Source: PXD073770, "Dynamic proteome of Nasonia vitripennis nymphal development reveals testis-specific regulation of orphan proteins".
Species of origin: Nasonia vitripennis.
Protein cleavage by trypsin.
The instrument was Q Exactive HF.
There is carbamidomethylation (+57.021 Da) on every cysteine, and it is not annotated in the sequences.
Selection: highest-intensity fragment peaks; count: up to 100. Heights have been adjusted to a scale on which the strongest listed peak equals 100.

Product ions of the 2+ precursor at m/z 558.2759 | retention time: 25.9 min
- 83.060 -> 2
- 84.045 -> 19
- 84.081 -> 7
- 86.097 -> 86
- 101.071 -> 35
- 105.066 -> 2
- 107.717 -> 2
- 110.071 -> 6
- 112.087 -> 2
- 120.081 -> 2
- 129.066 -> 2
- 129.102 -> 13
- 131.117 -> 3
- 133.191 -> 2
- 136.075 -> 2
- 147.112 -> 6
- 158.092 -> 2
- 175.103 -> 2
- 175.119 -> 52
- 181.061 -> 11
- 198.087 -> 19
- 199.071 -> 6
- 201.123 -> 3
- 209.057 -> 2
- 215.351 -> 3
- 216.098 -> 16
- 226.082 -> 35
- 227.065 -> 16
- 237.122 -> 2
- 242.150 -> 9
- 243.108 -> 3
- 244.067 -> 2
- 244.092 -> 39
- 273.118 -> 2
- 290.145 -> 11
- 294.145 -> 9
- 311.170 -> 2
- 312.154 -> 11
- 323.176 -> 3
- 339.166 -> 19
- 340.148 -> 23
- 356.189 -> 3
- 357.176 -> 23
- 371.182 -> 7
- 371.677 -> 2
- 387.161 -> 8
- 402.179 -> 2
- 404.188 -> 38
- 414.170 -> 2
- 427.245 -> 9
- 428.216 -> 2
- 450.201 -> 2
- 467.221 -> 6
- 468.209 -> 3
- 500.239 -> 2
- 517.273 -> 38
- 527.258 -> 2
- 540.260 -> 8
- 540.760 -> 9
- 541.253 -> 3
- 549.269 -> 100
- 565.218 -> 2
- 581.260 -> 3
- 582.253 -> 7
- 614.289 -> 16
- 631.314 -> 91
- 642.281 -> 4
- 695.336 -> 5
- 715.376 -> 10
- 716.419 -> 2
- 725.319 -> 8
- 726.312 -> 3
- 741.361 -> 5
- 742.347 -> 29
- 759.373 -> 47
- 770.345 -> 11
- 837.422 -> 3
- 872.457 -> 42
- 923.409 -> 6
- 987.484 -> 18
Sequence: QDLQNLNDR (confidence 99%)
Mods: none
Calculated monoisotopic mass: 1114.5367 Da
Error: +0.5 ppm
Matched intensity: 80%
Measured neutral mass: 1114.537 Da
Residues whose order the peaks leave open: none
Fragment annotation: 84.045 -> immonium Q-NH3, 86.097 -> immonium L/I, 101.071 -> a1, 112.087 -> immonium R-NH3, 158.092 -> y1-NH3, 175.119 -> y1, 216.098 -> a2, 226.082 -> b2-H2O, 227.065 -> b2-NH3, 242.150 -> int. LQ, 243.108 -> int. QN, 244.092 -> b2, 273.118 -> y2-NH3, 290.145 -> y2, 339.166 -> b3-H2O, 340.148 -> b3-NH3, 357.176 -> b3, 371.182 -> y6-H2O++, 371.677 -> y6-NH3++, 387.161 -> y3-NH3, 404.188 -> y3, 428.216 -> y7-NH3++, 467.221 -> b4-H2O, 468.209 -> b4-NH3, 517.273 -> y4, 549.269 -> precursor-H2O++, 582.253 -> b5-NH3, 614.289 -> y5-NH3, 631.314 -> y5, 695.336 -> b6-NH3, 741.361 -> y6-H2O, 742.347 -> y6-NH3, 759.373 -> y6, 872.457 -> y7, 987.484 -> y8